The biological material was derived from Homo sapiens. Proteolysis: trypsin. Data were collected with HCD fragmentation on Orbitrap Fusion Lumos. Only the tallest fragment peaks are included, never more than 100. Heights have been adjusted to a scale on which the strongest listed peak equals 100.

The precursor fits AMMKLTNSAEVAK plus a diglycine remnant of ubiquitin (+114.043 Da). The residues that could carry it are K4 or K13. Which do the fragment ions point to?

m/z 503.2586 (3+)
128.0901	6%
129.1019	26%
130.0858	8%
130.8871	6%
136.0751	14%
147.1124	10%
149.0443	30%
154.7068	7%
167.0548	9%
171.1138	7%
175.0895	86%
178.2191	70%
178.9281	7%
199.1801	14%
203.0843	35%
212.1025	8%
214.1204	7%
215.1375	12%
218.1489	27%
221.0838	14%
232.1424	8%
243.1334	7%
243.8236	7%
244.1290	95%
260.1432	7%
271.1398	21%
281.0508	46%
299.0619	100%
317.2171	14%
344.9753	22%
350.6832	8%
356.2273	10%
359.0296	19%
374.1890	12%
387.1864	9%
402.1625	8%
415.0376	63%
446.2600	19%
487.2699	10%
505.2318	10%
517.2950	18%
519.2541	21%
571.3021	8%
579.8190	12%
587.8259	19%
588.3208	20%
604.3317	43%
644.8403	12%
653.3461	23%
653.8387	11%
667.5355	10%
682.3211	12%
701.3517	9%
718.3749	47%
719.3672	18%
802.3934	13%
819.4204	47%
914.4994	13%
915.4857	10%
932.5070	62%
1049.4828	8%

The signal assigned to y6 at 604.3317, y8 at 819.4204 and y9 at 932.5070 is compatible with K4 and not with K13. The position is K4, as in AMMK[GG]LTNSAEVAK.

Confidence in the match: 99%
Assignments: 129.1019: y1-H2O | 130.0858: y1-NH3 | 147.1124: y1 | 175.0895: a2 | 203.0843: b2 | 218.1489: y2 | 317.2171: y3 | 350.6832: y7-H2O^2+ | 387.1864: b6-NH3^2+ | 402.1625: internal NSAE | 446.2600: y4 | 487.2699: internal MK[GG]L | 517.2950: y5 | 587.8259: y10^2+ | 588.3208: internal MK[GG]LT | 604.3317: y6 | 644.8403: y11-NH3^2+ | 653.3461: y11^2+ | 701.3517: y7-NH3 | 718.3749: y7 | 802.3934: y8-NH3 | 819.4204: y8 | 914.4994: y9-H2O | 915.4857: y9-NH3 | 932.5070: y9